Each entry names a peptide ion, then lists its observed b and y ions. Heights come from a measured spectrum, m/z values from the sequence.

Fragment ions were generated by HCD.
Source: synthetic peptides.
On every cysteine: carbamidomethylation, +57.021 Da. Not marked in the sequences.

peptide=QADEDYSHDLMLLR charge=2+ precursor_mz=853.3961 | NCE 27
175.119 100 y1
288.203 29 y2
401.287 40 y3
532.328 24 y4
559.199 16 b5
574.300 42 y9^2+
696.335 50 y11^2+
722.263 15 b6
753.848 58 y12^2+
760.439 32 y6
789.367 39 y13^2+
897.497 62 y7
984.530 98 y8
1147.593 56 y9
1262.620 43 y10
1391.662 30 y11
1506.689 35 y12
1531.673 20 b13

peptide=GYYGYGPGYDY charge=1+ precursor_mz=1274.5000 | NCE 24
384.155 1 b3
441.177 3 b4
460.171 1 y3
604.240 3 b5
614.246 86 y5
661.262 5 b6
671.267 100 y6
758.314 4 b7
815.336 7 b8
834.330 18 y7
891.352 24 y8
978.399 27 b9
1054.415 25 y9
1093.426 17 b10
1217.479 1 y10

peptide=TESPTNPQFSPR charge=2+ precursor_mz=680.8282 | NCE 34
175.119 13 y1
231.098 36 b2
272.172 11 y2
318.130 12 b3
359.204 15 y3
366.195 16 y6^2+
423.217 3 y7^2+
506.272 11 y4
522.267 25 y9^2+
565.783 9 y10^2+
630.273 2 b6
634.331 5 y5
731.383 100 y6
845.426 26 y7
946.474 17 y8
1043.527 37 y9
1130.559 25 y10

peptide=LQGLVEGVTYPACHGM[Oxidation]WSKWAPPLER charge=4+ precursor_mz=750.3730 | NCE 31
175.119 25 y1
242.150 93 b2
257.653 2 y4^2+
299.171 88 b3
304.162 2 y2
306.179 19 y5^2+
412.255 17 b4
417.246 2 y3
498.785 3 y8^2+
511.324 4 b5
514.298 12 y4
611.351 98 y5
635.341 3 y10^2+
640.366 4 b6
646.975 34 y16^3+
682.388 37 y6
697.388 6 b7
701.329 11 y17^3+
708.858 3 y11^2+
735.012 6 y18^3+
737.369 8 y12^2+
763.377 3 b14^2+
787.042 11 y20^3+
796.456 4 b8
805.898 12 y13^2+
830.056 7 y21^3+
863.079 5 y22^3+
868.468 34 y7
885.914 9 y14^2+
921.432 9 y15^2+
962.467 6 y25^3+
969.959 100 y16^2+
996.562 7 y8
1051.490 21 y17^2+
1102.014 32 y18^2+
1180.059 17 y20^2+
1244.580 9 y21^2+

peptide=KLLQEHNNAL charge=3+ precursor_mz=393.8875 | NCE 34
132.102 100 y1
203.139 7 y2
242.186 21 b2
317.182 2 y3
355.270 8 b3
375.219 29 b6^2+
432.240 80 b7^2+
469.738 2 y8^2+
489.262 84 b8^2+
524.780 13 b9^2+
612.372 7 b5
749.430 15 b6
863.473 2 b7

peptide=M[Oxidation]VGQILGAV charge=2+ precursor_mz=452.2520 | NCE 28
118.086 100 y1
189.123 29 y2
246.145 20 y3
247.111 9 b2
432.191 26 b4
472.313 7 y5
545.275 59 b5
715.381 33 b7
786.418 14 b8

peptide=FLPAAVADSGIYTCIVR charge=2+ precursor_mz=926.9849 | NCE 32
175.119 20 y1
261.160 16 b2
274.187 9 y2
358.213 6 b3
387.271 5 y3
429.250 5 b4
500.287 17 b5
547.302 9 y4
599.355 10 b6
648.350 16 y5
670.392 2 b7
712.864 1 y13^2+
796.909 28 y15^2+
811.413 38 y6
853.451 1 y16^2+
924.497 11 y7
929.473 2 b10
981.519 32 y8
1068.551 55 y9
1183.578 56 y10
1254.615 100 y11
1353.683 39 y12
1424.720 23 y13
1495.757 10 y14
1592.810 17 y15

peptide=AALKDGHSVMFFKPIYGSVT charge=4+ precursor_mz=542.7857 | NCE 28
110.071 9 H immonium
120.066 100 y1
143.081 6 b2
219.134 6 y2
256.166 5 b3
347.188 7 b7^2+
384.261 2 b4
390.704 22 b8^2+
440.238 20 b9^2+
499.287 6 b5
505.758 21 b10^2+
538.278 5 y14^3+
548.297 8 b15^3+
579.292 15 b11^2+
621.659 7 b17^3+
639.335 7 y6
645.334 12 y11^2+
650.670 8 b18^3+
652.826 12 b12^2+
693.368 7 b7
716.874 4 b13^2+
780.400 5 b8
821.942 11 b15^2+
879.468 7 b9
975.501 12 b18^2+
1010.509 5 b10
1157.577 5 b11
1304.646 7 b12

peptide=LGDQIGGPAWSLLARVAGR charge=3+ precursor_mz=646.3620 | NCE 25
171.113 3 b2
286.140 3 b3
414.198 17 b4
471.796 1 y9^2+
527.282 11 b5
584.304 3 b6
648.880 10 y12^2+
677.391 15 y13^2+
705.902 100 y14^2+
762.444 26 y15^2+
826.473 3 y16^2+
853.473 4 b17^2+
883.987 2 y17^2+
912.497 6 y18^2+

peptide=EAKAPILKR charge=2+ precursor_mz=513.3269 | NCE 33
175.119 21 y1
313.721 17 y5^2+
400.219 17 b4
413.287 11 y7^2+
448.806 7 y8^2+
626.435 100 y5
697.472 50 y6
825.567 9 y7

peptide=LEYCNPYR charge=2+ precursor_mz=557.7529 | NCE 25
175.119 4 y1
243.134 60 b2
338.182 2 y2
355.158 2 y5^2+
406.197 6 b3
435.235 24 y3
436.690 33 y6^2+
501.211 2 y7^2+
549.278 26 y4
566.228 2 b4
680.271 1 b5
709.309 32 y5
777.324 1 b6
872.372 100 y6
940.387 1 b7
1001.415 17 y7

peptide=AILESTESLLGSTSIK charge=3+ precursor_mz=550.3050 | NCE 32
147.113 16 y1
185.128 28 b2
260.197 8 y2
298.213 11 b3
347.229 9 y3
353.211 4 y7^2+
427.255 12 b4
448.277 4 y4
514.287 3 b5
535.309 9 y5
592.330 100 y6
705.414 56 y7
744.377 2 b7
818.498 6 y8
831.409 12 b8
905.530 9 y9